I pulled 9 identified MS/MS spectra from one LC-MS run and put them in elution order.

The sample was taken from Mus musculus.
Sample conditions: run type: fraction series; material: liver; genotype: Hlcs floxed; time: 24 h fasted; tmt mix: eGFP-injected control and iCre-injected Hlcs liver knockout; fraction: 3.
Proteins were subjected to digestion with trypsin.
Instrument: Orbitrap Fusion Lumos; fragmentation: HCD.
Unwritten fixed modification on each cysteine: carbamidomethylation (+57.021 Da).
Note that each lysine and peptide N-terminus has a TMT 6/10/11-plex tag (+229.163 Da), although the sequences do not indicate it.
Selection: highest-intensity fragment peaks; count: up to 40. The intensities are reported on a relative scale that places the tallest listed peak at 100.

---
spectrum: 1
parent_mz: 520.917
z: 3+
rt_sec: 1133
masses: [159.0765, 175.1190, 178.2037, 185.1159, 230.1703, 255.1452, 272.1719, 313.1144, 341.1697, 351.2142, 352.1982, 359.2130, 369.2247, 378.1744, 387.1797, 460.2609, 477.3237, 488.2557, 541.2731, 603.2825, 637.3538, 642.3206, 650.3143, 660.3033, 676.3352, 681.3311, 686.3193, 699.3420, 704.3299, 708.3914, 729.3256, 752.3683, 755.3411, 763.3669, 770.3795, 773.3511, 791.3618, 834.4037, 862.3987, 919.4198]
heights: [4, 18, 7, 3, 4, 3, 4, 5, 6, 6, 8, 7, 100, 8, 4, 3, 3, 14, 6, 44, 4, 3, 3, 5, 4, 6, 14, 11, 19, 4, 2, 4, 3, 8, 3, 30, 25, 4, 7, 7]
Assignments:
- 175.12: y1
- 272.17: y2
- 369.22: y3
- 185.12: y3^2
- 541.27: y5
- 642.32: y6
- 699.34: y7
- 770.38: y8
- 359.21: b1
- 488.26: b2
- 603.28: b3
- 704.33: b4
- 791.36: b5
- 862.40: b6
- 919.42: b7
- 255.15: y2-NH3
- 351.21: y3-H2O
- 352.20: y3-NH3
- 681.33: y7-H2O
- 341.17: y7-H2O^2
- 752.37: y8-H2O
- 686.32: b4-H2O
- 773.35: b5-H2O
- 460.26: a2
- 676.34: a4
- 763.37: a5
- 834.40: a6
- 159.08: int(SA)
- 230.17: tag ion
Potential peptides:
  EEDTSAGTGDPPR - confident, 99%
Elemental formula: C60[13C]4H102N17[15N]O27
Calculated monoisotopic mass: 1559.7266 Da
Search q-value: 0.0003

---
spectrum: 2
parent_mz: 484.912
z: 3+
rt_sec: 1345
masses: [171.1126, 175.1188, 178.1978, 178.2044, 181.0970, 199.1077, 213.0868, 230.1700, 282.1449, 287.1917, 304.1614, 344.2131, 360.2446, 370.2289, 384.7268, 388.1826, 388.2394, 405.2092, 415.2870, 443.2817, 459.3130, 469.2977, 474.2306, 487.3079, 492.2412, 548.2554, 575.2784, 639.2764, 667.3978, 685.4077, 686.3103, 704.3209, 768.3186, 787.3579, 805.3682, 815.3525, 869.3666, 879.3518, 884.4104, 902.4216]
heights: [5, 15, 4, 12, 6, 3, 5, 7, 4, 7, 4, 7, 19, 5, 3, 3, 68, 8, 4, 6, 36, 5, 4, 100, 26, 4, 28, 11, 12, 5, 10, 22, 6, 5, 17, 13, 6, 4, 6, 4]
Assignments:
- 175.12: y1
- 304.16: y2
- 405.21: y3
- 492.24: y4
- 639.28: y5
- 768.32: y6
- 869.37: y7
- 287.19: b1
- 388.24: b2
- 487.31: b3
- 685.41: b5
- 388.18: y3-NH3
- 474.23: y4-H2O
- 575.28: y5-CH4SO
- 704.32: y6-CH4SO
- 805.37: y7-CH4SO
- 902.42: y8-CH4SO
- 370.23: b2-H2O
- 469.30: b3-H2O
- 667.40: b5-H2O
- 360.24: a2
- 459.31: a3
- 171.11: int(PT-CO)
- 181.10: int(PT-H2O)
- 199.11: int(PT)
- 230.17: tag ion
Potential peptides:
  GTVPTEM[Oxidation]STER - confident, 99%
Elemental formula: C56[13C]4H102N15[15N]O23S
Calculated monoisotopic mass: 1451.7129 Da
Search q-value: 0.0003

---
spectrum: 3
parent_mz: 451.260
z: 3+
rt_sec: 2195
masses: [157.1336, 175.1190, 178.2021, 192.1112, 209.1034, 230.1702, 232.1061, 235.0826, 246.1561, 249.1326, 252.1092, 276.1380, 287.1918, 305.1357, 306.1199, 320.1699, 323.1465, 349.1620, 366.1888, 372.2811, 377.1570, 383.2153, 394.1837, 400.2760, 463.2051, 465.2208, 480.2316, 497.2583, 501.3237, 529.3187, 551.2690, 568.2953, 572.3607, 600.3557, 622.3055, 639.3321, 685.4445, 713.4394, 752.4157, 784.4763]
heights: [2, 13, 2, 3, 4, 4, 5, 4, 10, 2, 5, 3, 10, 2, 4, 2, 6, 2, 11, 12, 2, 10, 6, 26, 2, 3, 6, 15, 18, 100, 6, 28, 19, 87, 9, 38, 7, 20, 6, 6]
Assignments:
- 175.12: y1
- 246.16: y2
- 383.22: y3
- 192.11: y3^2
- 497.26: y4
- 249.13: y4^2
- 568.30: y5
- 639.33: y6
- 320.17: y6^2
- 752.42: y7
- 287.19: b1
- 400.28: b2
- 529.32: b3
- 600.36: b4
- 713.44: b5
- 784.48: b6
- 366.19: y3-NH3
- 480.23: y4-NH3
- 551.27: y5-NH3
- 276.14: y5-NH3^2
- 622.31: y6-NH3
- 372.28: a2
- 501.32: a3
- 572.36: a4
- 685.44: a5
- 209.10: int(HA)
- 252.11: int(NH)
- 323.15: int(ANH)
- 394.18: int(AANH)
- 230.17: tag ion
Potential peptides:
  GLEALAANHAR - confident, 99%
Elemental formula: C55[13C]4H99N18[15N]O17
Calculated monoisotopic mass: 1350.7571 Da
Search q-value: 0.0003

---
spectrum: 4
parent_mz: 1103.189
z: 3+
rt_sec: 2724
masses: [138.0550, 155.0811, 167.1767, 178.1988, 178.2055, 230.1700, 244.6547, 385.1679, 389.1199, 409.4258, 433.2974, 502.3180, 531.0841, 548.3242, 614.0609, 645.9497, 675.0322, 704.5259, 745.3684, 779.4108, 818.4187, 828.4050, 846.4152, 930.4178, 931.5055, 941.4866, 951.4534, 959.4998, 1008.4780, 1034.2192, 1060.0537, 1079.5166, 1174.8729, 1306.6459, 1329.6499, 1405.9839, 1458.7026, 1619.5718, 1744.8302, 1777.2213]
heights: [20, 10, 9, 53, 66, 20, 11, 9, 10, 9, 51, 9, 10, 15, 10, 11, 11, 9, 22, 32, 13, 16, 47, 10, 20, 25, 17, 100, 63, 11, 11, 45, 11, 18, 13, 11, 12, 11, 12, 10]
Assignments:
- 433.30: y2
- 548.32: y3
- 779.41: y6
- 951.45: y8
- 1008.48: y9
- 1079.52: y10
- 1306.65: y12
- 745.37: b5
- 846.42: b6
- 959.50: b7
- 1329.65: b11
- 1458.70: b12
- 1744.83: b15
- 828.41: b6-H2O
- 941.49: b7-H2O
- 818.42: a6
- 931.51: a7
- 155.08: int(PG)
- 230.17: tag ion
Potential peptides:
  ENQGSTLPGSEEASQQENLAGGDSGSDGK - probable, 90%
Elemental formula: C127[13C]8H217N37[15N]2O57
Calculated monoisotopic mass: 3306.5490 Da
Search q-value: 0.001

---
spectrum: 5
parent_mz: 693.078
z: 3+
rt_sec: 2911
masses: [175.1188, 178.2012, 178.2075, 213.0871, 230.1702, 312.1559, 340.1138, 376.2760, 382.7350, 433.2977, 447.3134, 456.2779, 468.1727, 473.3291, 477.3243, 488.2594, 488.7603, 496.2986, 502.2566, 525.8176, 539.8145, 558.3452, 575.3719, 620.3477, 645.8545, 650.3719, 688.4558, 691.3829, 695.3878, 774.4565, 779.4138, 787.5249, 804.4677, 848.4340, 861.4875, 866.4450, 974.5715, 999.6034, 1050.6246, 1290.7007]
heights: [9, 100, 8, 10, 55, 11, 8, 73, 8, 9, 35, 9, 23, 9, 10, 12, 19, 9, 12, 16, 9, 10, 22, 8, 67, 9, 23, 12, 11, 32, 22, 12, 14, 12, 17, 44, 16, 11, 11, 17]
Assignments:
- 376.28: y1
- 447.31: y2
- 575.37: y3
- 688.46: y4
- 787.52: y5
- 999.60: y7
- 382.74: b5^2
- 496.30: b7^2
- 539.81: b8^2
- 1290.70: b10
- 645.85: b10^2
- 695.39: b11^2
- 558.35: y3-NH3
- 456.28: b2-NH3
- 974.57: b7-NH3
- 213.09: int(PD)
- 312.16: int(PDV)
- 230.17: tag ion
Potential peptides:
  SRPPPINSPDVLQAK - confident, 99%
Elemental formula: C87[13C]8H159N23[15N]2O26
Calculated monoisotopic mass: 2076.2097 Da
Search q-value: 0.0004

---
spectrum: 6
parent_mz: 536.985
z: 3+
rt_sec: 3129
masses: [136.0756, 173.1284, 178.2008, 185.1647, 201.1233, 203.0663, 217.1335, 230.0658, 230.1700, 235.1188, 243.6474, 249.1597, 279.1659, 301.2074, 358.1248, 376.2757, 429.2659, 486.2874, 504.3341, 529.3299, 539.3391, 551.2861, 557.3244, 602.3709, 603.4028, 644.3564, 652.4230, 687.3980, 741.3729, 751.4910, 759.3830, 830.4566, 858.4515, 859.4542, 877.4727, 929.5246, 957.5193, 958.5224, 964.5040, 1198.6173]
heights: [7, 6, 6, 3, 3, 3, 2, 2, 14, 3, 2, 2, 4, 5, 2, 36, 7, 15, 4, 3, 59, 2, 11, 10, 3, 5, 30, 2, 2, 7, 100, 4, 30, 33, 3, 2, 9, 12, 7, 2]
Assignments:
- 376.28: y1
- 539.34: y2
- 652.42: y3
- 751.49: y4
- 301.21: b1
- 429.27: b2
- 486.29: b3
- 557.32: b4
- 644.36: b5
- 759.38: b6
- 858.45: b7
- 957.52: b8
- 741.37: b6-H2O
- 529.33: a4
- 830.46: a7
- 929.52: a8
- 203.07: int(SD)
- 136.08: Imm-Y
- 230.17: tag ion
Potential peptides:
  AQGASDVVLYK - confident, 99%
Elemental formula: C67[13C]8H123N15[15N]2O21
Calculated monoisotopic mass: 1607.9289 Da
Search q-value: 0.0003

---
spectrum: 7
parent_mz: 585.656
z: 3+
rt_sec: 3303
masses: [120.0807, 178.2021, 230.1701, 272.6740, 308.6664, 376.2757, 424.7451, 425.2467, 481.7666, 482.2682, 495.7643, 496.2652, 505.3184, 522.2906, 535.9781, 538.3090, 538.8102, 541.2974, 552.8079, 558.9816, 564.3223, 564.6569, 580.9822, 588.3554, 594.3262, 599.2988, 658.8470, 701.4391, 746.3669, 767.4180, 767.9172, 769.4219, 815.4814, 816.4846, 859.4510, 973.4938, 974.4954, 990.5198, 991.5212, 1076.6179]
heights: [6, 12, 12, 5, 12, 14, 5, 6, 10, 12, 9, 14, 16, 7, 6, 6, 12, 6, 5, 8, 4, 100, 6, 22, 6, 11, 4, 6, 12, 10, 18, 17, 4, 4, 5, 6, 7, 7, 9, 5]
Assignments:
- 376.28: y1
- 505.32: y2
- 308.67: b3^2
- 990.52: b6
- 495.76: b6^2
- 588.36: y3-CH4SO
- 701.44: y4-CH4SO
- 815.48: y5-CH4SO
- 599.30: b3-NH3
- 746.37: b4-NH3
- 859.45: b5-NH3
- 973.49: b6-NH3
- 564.32: p-CH4SO^3
- 120.08: Imm-F
- 230.17: tag ion
Potential peptides:
  DRDFLNLM[Oxidation]EK - probable, 90%
Elemental formula: C71[13C]8H129N17[15N]2O23S
Calculated monoisotopic mass: 1753.9439 Da
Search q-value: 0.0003

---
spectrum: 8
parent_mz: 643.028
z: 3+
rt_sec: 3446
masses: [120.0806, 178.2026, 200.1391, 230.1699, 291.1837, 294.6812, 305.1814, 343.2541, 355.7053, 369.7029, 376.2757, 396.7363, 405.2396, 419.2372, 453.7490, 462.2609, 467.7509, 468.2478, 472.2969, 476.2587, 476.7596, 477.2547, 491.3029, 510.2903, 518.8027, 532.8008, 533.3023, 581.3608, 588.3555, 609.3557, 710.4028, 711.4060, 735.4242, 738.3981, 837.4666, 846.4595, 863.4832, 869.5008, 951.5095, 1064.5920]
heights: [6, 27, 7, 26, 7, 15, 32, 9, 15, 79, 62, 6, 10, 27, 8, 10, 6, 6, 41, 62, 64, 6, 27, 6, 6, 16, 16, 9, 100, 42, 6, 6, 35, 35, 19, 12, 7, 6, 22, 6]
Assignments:
- 376.28: y1
- 491.30: y2
- 588.36: y3
- 294.68: y3^2
- 735.42: y4
- 863.48: y5
- 343.25: b1
- 472.30: b2
- 609.36: b3
- 305.18: b3^2
- 738.40: b4
- 369.70: b4^2
- 837.47: b5
- 419.24: b5^2
- 951.51: b6
- 476.26: b6^2
- 1064.59: b7
- 532.80: b7^2
- 846.46: y5-NH3
- 581.36: a3
- 710.40: a4
- 120.08: Imm-F
- 230.17: tag ion
- 476.76: b6^2 iso1
- 533.30: b7^2 iso1
Potential peptides:
  LEHEVNIQFPDK - confident, 99%
Elemental formula: C82[13C]8H141N19[15N]2O25
Calculated monoisotopic mass: 1926.0617 Da
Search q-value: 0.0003

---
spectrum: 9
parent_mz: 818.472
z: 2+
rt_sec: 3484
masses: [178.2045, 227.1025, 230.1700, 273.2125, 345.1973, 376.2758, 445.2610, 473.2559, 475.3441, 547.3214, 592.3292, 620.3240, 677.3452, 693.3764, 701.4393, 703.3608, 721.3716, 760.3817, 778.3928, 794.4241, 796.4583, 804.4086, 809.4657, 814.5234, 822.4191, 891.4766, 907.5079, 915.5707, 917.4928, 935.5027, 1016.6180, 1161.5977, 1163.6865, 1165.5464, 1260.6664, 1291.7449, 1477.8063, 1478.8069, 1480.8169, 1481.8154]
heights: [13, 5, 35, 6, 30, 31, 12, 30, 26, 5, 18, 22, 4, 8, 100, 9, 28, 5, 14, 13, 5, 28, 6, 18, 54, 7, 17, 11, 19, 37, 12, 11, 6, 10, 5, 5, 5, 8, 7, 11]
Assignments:
- 376.28: y1
- 475.34: y2
- 701.44: y4
- 814.52: y5
- 915.57: y6
- 1016.62: y7
- 1163.69: y8
- 1291.74: y9
- 345.20: b1
- 473.26: b2
- 620.32: b3
- 721.37: b4
- 822.42: b5
- 935.50: b6
- 1161.60: b8
- 1260.67: b9
- 703.36: b4-H2O
- 804.41: b5-H2O
- 917.49: b6-H2O
- 445.26: a2
- 592.33: a3
- 693.38: a4
- 794.42: a5
- 907.51: a6
- 809.47: p-H2O^2
- 227.10: int(PE)
- 230.17: tag ion
Potential peptides:
  DQFTTLPEVK - confident, 99%
Elemental formula: C69[13C]8H124N14[15N]2O22
Calculated monoisotopic mass: 1634.9285 Da
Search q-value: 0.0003